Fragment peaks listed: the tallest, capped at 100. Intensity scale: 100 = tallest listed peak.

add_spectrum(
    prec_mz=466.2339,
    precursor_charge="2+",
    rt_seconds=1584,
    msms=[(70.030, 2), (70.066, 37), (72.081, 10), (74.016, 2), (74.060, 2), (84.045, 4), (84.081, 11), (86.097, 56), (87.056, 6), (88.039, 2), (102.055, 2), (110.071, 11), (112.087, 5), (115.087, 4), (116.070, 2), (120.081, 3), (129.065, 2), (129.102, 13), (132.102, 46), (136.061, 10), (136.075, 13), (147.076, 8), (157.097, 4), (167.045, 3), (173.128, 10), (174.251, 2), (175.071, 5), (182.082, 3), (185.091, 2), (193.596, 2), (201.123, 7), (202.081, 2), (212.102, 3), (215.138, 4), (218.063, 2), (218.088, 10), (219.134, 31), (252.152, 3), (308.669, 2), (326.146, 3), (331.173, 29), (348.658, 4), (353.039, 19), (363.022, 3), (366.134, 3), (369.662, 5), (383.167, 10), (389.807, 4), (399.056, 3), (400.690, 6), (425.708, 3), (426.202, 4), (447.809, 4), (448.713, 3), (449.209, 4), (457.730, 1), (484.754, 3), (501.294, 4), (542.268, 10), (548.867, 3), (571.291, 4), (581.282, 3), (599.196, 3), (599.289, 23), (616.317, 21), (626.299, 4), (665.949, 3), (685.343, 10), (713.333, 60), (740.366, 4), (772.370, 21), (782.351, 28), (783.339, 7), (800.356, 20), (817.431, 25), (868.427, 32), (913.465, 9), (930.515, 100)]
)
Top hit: SSRPNGNSL (0.99)
Elemental formula: C36H62N14O15; Calculated mass: 930.4519 Da; Mass error: +1.4 ppm; Share of listed intensity explained: 46%; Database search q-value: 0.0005; Protein: AF4/FMR2 family member 3 (AFF3, P51826); Residues: 899-907; Taxon: Homo sapiens; Precursor neutral mass: 930.453 Da; Residues the ladder does not order: P4-N5
Labelled peaks: immonium P = 70.066, immonium L/I = 86.097, immonium N = 87.056, immonium R-NH3 = 112.087, y1 = 132.102, a2 = 147.076, b2 = 175.071, y2-H2O = 201.123, internal-NS = 202.081, internal-PN = 212.102, y2 = 219.134, b3 = 331.173, b7-NH3 2+ = 348.658, internal-PNGN = 383.167, b8 2+ = 400.690, b5 = 542.268, a6 = 571.291, b6-H2O = 581.282, b6 = 599.289, b7 = 713.333, y7-NH3 = 740.366, b8-H2O = 782.351, b8-NH3 = 783.339

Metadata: The sample derives from Homo sapiens. The sample: extract: MHC class I immunoprecipitated peptides. No protease digestion was performed before the peptides were measured. MS/MS acquired on orbitrap.